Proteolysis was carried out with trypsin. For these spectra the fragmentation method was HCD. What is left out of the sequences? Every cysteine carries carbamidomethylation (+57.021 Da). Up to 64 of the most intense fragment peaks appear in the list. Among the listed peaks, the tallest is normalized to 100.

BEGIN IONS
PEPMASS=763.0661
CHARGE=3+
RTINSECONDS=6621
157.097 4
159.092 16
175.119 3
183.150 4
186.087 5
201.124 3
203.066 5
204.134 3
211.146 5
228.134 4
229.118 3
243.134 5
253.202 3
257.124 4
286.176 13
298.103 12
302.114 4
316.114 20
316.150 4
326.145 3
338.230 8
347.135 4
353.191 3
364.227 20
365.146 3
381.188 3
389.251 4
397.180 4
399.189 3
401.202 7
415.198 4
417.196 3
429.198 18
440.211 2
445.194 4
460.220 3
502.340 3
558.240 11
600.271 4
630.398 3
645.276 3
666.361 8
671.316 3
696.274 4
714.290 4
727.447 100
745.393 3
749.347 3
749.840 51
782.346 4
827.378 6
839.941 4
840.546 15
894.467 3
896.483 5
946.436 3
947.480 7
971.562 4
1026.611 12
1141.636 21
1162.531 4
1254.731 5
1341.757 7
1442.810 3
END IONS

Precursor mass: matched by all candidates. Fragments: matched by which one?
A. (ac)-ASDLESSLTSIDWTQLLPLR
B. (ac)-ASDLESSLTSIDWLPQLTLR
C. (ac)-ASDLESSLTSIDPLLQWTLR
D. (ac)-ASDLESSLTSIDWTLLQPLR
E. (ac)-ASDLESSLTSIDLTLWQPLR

Answer: B
The counts of b and y ions that match are 12 for A, 16 for B, 12 for C, 12 for D and 11 for E.

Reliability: 0.99
Annotated peaks:
m/z 159.092: immonium W
m/z 175.119: y1+
m/z 183.150: int(LP-CO)
m/z 201.124: int(SL)
m/z 203.066: int(SD)
m/z 211.146: int(LP)
m/z 229.118: int(DL)
m/z 243.134: int(LE)
m/z 298.103: b3-H2O+
m/z 302.114: int(DW)
m/z 316.114: b3+
m/z 316.150: int(SDL)
m/z 364.227: y6++
m/z 389.251: y3+
m/z 401.202: a4+
m/z 415.198: int(IDW)
m/z 417.196: int(LESS)
m/z 429.198: b4+
m/z 445.194: int(SDLE)
m/z 502.340: y4+
m/z 558.240: b5+
m/z 630.398: y5+
m/z 645.276: b6+
m/z 714.290: b7-H2O+
m/z 727.447: y6+
m/z 827.378: b8-H2O+
m/z 946.436: b9+
m/z 1026.611: y8+
m/z 1141.636: y9+
m/z 1254.731: y10+
m/z 1341.757: y11+
m/z 1442.810: y12+